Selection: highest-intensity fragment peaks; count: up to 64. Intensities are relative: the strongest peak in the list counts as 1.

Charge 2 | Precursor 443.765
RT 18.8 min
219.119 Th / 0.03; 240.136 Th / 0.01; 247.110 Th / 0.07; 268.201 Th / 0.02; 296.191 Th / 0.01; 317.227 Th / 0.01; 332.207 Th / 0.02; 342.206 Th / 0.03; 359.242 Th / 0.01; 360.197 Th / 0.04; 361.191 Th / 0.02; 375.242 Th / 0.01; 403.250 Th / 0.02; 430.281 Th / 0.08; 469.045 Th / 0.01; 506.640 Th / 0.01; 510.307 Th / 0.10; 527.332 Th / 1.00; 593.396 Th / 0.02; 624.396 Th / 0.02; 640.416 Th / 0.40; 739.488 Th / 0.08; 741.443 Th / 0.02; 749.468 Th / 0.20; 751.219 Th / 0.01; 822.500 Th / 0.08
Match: M[+15.9949]VIPAALR
Confidence: firm, 99%
Competing matches: -
Mods: oxidation on M1; Formula: C39H71N11O10S; Calculated monoisotopic mass: 885.5106 Da; Matched intensity: 79%; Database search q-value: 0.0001; Organism: Phytophthora nicotianae; Measured neutral mass: 885.515 Da
Peak annotations:
219.119 Th / 0.03 "a2"; 240.136 Th / 0.01 "internal-PAA"; 247.110 Th / 0.07 "b2"; 268.201 Th / 0.02 "?"; 296.191 Th / 0.01 "?"; 317.227 Th / 0.01 "?"; 332.207 Th / 0.02 "a3"; 342.206 Th / 0.03 "?"; 359.242 Th / 0.01 "y3"; 360.197 Th / 0.04 "b3"; 361.191 Th / 0.02 "?"; 375.242 Th / 0.01 "?"; 403.250 Th / 0.02 "?"; 430.281 Th / 0.08 "y4"; 469.045 Th / 0.01 "?"; 506.640 Th / 0.01 "?"; 510.307 Th / 0.10 "y5-NH3"; 527.332 Th / 1.00 "y5"; 593.396 Th / 0.02 "?"; 624.396 Th / 0.02 "?"; 640.416 Th / 0.40 "y6"; 739.488 Th / 0.08 "y7"; 741.443 Th / 0.02 "?"; 749.468 Th / 0.20 "?"; 751.219 Th / 0.01 "?"; 822.500 Th / 0.08 "?"

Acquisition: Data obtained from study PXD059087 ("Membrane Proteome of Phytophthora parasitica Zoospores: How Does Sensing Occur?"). Derived from Phytophthora nicotianae. The sample: material: zoospore flagella membrane fraction; time: zoospore stage; medium: V8 liquid medium, then 2% water agar for 7 days, zoospores released in water; extract: membrane-enriched (Mem-PER), SDS-PAGE gel band in-gel tryptic digest. Proteins were digested with trypsin. The experiment used timsTOF Pro as its mass spectrometer.